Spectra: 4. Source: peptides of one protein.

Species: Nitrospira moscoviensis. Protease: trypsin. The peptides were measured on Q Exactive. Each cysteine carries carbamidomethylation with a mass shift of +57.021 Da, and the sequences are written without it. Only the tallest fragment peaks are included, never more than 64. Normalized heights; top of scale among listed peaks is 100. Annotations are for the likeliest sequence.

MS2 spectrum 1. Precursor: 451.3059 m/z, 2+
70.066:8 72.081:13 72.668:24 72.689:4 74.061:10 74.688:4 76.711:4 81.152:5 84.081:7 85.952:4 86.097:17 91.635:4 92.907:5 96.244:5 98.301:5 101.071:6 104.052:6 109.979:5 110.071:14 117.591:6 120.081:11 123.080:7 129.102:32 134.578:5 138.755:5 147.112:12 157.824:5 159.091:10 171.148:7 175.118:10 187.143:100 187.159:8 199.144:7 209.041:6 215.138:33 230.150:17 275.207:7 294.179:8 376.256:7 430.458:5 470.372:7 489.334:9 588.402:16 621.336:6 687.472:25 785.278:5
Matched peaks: y1 147.11 | y2 275.21 | y3 376.26 | y4 489.33 | y5 588.40 | y6 687.47 | b2 215.14 | y1-H2O 129.10 | a1 74.06 | a2 187.14 | internal-VV-CO 171.15 | internal-VV 199.14 | internal-TK 230.15 | Imm-V 72.08 | Imm-K-NH3 84.08 | Imm-L/I 86.10
Proposed peptides: {"TLVVLTKK": "firm"}

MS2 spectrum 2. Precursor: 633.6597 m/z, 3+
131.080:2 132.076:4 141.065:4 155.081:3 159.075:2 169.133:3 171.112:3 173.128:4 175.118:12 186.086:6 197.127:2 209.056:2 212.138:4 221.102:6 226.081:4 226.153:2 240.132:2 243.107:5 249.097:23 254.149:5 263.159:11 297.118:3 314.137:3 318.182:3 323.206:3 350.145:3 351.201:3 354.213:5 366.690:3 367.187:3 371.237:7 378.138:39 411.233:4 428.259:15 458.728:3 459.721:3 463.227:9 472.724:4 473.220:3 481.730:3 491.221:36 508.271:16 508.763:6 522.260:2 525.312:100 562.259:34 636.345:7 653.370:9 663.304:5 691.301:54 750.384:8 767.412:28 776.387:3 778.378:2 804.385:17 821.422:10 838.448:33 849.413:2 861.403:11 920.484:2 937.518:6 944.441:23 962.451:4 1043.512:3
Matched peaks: y1 175.12 | y3 371.24 | y4 428.26 | y5 525.31 | y5^2 263.16 | y6 653.37 | y7 767.41 | y8 838.45 | y9 937.52 | b2 249.10 | b3 378.14 | b4 491.22 | b5 562.26 | b6 691.30 | b7 804.39 | b8 861.40 | b9 962.45 | b9^2 481.73 | y3-NH3 354.21 | y4-NH3 411.23 | y6-NH3 636.35 | y7-NH3 750.38 | y8-NH3 821.42 | y9-NH3 920.48 | b9-H2O 944.44 | b9-H2O^2 472.72 | b10-H2O 1043.51 | b10-H2O^2 522.26 | a2 221.10 | a3 350.15 | a4 463.23 | a6 663.30 | a7 776.39 | internal-GT-CO 131.08 | internal-GT-H2O 141.07 | internal-PG 155.08 | internal-GT 159.08 | internal-PV-CO 169.13 | internal-LG 171.11 | internal-AN 186.09 | internal-PV 197.13 | internal-NQ 243.11 | internal-GPV 254.15 | internal-PGPV 351.20
Proposed peptides: {"(-17.03)-QHELAELGTVANQPGPVR": "firm"}

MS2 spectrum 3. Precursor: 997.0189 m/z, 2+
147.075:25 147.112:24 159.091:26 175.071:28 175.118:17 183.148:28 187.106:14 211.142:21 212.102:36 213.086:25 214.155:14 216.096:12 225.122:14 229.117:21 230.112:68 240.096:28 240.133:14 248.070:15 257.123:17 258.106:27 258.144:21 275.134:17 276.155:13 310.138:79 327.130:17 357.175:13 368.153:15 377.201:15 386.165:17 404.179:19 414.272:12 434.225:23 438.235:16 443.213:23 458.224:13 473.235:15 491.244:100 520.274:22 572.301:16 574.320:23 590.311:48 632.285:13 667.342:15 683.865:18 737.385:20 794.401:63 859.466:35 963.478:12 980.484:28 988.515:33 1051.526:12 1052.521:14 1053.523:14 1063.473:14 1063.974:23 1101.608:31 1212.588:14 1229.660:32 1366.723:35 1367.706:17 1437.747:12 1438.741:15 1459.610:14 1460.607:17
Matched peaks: y1 175.12 | y7 859.47 | y8 988.52 | y9 1101.61 | y10 1229.66 | y11 1366.72 | y11^2 683.87 | y12 1437.75 | b4 443.21 | a2 187.11 | y12 M+1 1438.74
Proposed peptides: {"VDLDLAHQIEGLTHLYR": "good"}

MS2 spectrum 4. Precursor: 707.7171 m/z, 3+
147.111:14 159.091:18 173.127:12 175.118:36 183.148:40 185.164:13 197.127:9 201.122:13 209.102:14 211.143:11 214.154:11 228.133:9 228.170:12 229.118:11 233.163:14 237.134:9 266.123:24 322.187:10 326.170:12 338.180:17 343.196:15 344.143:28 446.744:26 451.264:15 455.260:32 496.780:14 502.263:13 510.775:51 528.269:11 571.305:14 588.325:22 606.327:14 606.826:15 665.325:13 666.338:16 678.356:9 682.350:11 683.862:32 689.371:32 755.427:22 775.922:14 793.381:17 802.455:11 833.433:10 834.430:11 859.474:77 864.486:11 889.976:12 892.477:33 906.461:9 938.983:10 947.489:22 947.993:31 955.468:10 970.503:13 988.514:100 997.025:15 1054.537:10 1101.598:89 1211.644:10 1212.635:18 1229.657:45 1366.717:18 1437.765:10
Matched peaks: y1 175.12 | y2 338.18 | y3 451.26 | y4 588.33 | y5 689.37 | y6 802.46 | y7 859.47 | y8 988.51 | y9 1101.60 | y10 1229.66 | y11 1366.72 | y11^2 683.86 | y13^2 775.92 | y14^2 833.43 | y15^2 889.98 | y16^2 947.49 | y17^2 997.03 | b2 228.17 | b3 343.20 | b5 571.31 | b7 755.43 | b8 892.48 | b8^2 446.74 | b9^2 510.78 | y8-H2O 970.50 | y10-H2O 1211.64 | y10-NH3 1212.64 | y10-H2O^2 606.33 | y16-NH3^2 938.98 | b2-NH3 211.14 | b3-NH3 326.17 | b9-NH3^2 502.26 | a8 864.49 | internal-DL-CO 201.12 | internal-AH 209.10 | internal-DL 229.12 | internal-HQ 266.12 | internal-LAH 322.19 | internal-DLD 344.14 | y10-H2O^2 M+1 606.83 | y16^2 M+1 947.99
Proposed peptides: {"KVDLDLAHQIEGLTHLYR": "firm"}

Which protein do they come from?
DUF3209 domain-containing protein (NITMOv2_1591, A0A0K2GAP3).

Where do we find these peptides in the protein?
QHELAELGTVANQPGPVR (26-43), TLVVLTKK (84-91), KVDLDLAHQIEGLTHLYR (91-108), VDLDLAHQIEGLTHLYR (92-108).

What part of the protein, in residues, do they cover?
The sequence coverage is 43 of 124 residues, equal to 35%.